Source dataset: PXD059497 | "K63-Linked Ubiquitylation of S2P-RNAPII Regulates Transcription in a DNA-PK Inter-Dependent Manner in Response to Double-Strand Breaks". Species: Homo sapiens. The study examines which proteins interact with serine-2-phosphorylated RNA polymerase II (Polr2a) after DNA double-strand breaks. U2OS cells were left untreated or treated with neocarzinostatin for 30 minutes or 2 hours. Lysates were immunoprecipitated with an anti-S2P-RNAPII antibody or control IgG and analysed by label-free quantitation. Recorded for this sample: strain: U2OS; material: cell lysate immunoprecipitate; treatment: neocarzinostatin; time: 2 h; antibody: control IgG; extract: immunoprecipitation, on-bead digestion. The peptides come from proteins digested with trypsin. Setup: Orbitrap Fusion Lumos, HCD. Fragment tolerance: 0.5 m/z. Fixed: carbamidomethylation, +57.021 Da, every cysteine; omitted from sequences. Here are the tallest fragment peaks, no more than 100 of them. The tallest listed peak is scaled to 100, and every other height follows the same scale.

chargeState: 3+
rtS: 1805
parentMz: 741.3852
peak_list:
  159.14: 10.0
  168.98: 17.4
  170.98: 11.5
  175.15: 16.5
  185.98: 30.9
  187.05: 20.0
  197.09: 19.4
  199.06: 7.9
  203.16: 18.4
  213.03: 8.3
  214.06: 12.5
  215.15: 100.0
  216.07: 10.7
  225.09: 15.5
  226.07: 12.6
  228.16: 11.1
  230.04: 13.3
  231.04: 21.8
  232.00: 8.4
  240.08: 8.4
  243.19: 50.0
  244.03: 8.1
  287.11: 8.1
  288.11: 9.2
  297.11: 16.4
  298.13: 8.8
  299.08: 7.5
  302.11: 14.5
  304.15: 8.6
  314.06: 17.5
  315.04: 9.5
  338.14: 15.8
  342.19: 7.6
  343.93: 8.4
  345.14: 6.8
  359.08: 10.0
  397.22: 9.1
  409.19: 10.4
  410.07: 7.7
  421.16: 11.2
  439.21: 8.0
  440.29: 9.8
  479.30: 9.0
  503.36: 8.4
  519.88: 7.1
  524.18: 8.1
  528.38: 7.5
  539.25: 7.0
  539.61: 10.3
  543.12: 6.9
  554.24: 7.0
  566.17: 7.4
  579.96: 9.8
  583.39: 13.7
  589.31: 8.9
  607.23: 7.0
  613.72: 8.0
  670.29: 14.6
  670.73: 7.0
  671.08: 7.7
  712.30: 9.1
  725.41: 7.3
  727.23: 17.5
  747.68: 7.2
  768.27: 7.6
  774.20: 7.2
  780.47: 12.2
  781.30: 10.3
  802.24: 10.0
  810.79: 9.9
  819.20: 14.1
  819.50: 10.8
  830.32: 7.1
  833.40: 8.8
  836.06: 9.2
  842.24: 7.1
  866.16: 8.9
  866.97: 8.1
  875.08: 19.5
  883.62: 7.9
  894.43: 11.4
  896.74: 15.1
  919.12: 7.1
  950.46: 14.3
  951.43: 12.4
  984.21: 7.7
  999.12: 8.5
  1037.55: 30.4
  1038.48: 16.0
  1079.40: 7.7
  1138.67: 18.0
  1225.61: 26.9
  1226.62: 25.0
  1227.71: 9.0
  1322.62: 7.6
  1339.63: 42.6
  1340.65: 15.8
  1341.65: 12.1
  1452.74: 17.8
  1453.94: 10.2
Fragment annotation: y1 +R = 175.15 | y3 +SF = 409.19 | y6 +NKE = 780.47 | y8 +GL = 950.46 | y9 +S = 1037.55 | y10 +T = 1138.67 | y11 +S = 1225.61 | y12 +N = 1339.63 | y12++ = 670.29 | y13 +I = 1452.74 | y13++ = 727.23 | y15++ +GQ = 819.50 | b2 +EI = 243.19 | y2-H2O = 304.15 | y12-NH3 = 1322.62 | b2-H2O = 225.09 | a2 = 215.15 | y9 iso1 = 1038.48 | y11 iso1 = 1226.62 | y12 iso1 = 1340.65
Suggested sequence: EILTQGQINSTSGLNKESFR
Confidence in the match: very strong, 99%
Modified residues: none; Molecular formula: C94H156N28O34; Intensity explained: 36%; Bonds covered: 11 of 19; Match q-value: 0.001; Protein match: Lysine-specific demethylase 9 (RSBN1, Q5VWQ0); Protein's organism: Homo sapiens